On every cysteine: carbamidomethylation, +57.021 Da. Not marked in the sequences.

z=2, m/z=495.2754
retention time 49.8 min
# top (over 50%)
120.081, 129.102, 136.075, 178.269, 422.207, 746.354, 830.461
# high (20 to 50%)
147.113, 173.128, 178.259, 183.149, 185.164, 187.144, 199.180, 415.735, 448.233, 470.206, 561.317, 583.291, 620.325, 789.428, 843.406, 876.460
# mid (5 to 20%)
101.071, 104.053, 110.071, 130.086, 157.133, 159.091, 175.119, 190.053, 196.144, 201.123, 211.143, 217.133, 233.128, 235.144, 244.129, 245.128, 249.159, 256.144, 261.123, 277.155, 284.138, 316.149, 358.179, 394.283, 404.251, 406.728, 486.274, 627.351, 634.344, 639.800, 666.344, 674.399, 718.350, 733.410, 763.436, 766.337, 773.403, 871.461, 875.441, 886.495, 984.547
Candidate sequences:
* LSDLLLCR, probability 99%
Precursor mass error: -1.3 ppm | Explained intensity: 15% | Bonds covered: 6 of 7 | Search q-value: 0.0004 | Precursor neutral mass: 988.536 Da | Stretches of unproven order: L6-C7
Assignments: 173.128 a2 | 175.119 y1 | 201.123 b2 | 316.149 b3 | 448.233 y3 | 486.274 p-H2O^2 | 561.317 y4 | 674.399 y5 | 789.428 y6 | 876.460 y7

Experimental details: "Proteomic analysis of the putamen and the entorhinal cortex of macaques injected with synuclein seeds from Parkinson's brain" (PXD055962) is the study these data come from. Sample details: organism: Papio (baboon). Protease for the digest: trypsin. How were the spectra acquired? On Orbitrap Fusion Lumos, using HCD.